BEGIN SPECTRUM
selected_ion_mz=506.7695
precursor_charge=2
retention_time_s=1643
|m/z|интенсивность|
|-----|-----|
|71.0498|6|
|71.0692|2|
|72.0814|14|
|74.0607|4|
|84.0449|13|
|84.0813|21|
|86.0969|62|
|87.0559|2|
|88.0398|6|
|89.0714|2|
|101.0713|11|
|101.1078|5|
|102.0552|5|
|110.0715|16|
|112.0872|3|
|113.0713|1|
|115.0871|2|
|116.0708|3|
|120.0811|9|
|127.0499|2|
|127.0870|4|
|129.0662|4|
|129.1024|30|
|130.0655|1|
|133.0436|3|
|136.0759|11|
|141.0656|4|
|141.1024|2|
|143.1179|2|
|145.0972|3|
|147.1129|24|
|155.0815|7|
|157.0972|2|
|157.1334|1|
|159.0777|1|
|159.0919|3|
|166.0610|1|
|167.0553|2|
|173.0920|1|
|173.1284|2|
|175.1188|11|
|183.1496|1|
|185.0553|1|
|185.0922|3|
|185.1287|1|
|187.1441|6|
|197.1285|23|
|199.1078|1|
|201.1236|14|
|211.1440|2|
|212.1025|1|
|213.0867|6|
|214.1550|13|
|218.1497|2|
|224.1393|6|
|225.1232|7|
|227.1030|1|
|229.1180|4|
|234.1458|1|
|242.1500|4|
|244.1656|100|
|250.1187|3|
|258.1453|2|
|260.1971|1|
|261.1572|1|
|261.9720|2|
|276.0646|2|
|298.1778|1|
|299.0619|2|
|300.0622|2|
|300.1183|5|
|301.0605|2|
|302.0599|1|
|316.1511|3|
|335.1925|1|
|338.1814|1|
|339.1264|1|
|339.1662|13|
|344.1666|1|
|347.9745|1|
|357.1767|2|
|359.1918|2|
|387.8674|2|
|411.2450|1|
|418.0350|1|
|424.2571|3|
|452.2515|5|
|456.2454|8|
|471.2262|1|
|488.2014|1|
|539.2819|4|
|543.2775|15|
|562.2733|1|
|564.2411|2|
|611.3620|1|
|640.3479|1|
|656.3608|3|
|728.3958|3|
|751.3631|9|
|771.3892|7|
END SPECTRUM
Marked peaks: 147.11 [y1]; 244.17 [y2]; 359.19 [y3]; 456.25 [y4]; 543.28 [y5]; 656.36 [y6]; 771.39 [y7]; 242.15 [b2]; 357.18 [b3]; 129.10 [y1-H2O]; 224.14 [b2-H2O]; 225.12 [b2-NH3]; 339.17 [b3-H2O]; 452.25 [b4-H2O]; 539.28 [b5-H2O]; 751.36 [b7-H2O]; 101.07 [a1]; 214.16 [a2]; 157.10 [int(SP-CO)]; 173.13 [int(IS-CO)]; 185.09 [int(SP)]; 201.12 [int(IS)]; 213.09 [int(PD)]; 229.12 [int(LD)]; 298.18 [int(ISP)]; 300.12 [int(SPD)]; 316.15 [int(DIS)]; 84.04 [imm. Q-NH3]; 84.08 [imm. K-NH3]; 86.10 [imm. L/I]; 88.04 [imm. D]; 101.11 [imm. K]
Ranking: {"QLDISPDPK": "confident, 99%"}
Molecular formula: C44H73N11O16
Monoisotopic mass: 1011.5237 Da
Bonds covered: 7 of 8
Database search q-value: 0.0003
Organism: Canis lupus
Observed mass: 1011.524 Da
Order not shown by the fragments: Q1-L2

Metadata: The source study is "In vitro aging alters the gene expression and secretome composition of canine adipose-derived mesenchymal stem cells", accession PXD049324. The sample was taken from Canis lupus familiaris. 48 h serum-free DMEM conditioned medium; TCA/deoxycholate precipitation, DTT/IAA, trypsin digestion; EASY-nLC 1200 C18 2 h gradient; Q Exactive Plus DDA top-12. Enzyme used for proteolysis: trypsin. MS instrument: Q Exactive Plus.